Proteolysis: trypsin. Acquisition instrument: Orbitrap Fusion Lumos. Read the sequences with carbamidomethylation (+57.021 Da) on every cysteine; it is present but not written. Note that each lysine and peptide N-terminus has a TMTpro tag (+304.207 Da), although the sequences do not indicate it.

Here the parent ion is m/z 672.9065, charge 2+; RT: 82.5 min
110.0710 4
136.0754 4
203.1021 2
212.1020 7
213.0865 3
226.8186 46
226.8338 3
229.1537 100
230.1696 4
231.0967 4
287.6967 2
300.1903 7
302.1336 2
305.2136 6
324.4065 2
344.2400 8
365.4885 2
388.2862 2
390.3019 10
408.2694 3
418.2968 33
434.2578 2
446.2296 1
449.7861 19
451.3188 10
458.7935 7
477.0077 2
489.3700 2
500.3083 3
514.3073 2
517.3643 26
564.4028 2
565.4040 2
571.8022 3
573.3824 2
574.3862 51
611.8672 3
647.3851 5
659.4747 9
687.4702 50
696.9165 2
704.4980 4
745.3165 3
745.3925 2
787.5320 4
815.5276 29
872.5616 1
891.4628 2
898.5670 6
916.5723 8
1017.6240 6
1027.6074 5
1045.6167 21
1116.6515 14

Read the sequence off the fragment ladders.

Since the precursor at m/z 672.9065 has charge 2+, its neutral mass is 1343.798 Da.

b ladder as read from the N-terminus, with a proton (1.007) as the base:
b1 418.2968: +417.2895 = L/I with the terminal +304.21
b2 517.3643: +99.0675 = V
b3 574.3862: +57.0219 = G
b4 687.4702: +113.0840 = L/I
b5 815.5276: +128.0574 = Q
b6 916.5723: +101.0447 = T
b7 1045.6167: +129.0444 = E
b8 1116.6515: +71.0348 = A
From the last b ion to the whole peptide (MH+, less water): 210.14 = a gap that fits L/I + P (order open)

Combined: LVGLQTEA<210.14>. These steps give only the mass of each gap. Leu and Ile weigh the same, so both are written L.

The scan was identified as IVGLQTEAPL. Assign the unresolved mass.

- PL: calculated 210.137, observed 210.14
The whole peptide comes to 1343.799 Da, against 1343.798 measured.

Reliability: confident, 99%
Marked peaks: y2 = 229.1537, y3 = 300.1903, b1 = 418.2968, b2 = 517.3643, b3 = 574.3862, b4 = 687.4702, b5 = 815.5276, b6 = 916.5723, b7 = 1045.6167, b8 = 1116.6515, b6-H2O = 898.5670, b7-H2O = 1027.6074, a1 = 390.3019, a2 = 489.3700, a4 = 659.4747, a5 = 787.5320, a7 = 1017.6240, int TE-CO = 203.1021, int TE-H2O = 213.0865, int TE = 231.0967, int TEA = 302.1336, intact tag = 305.2136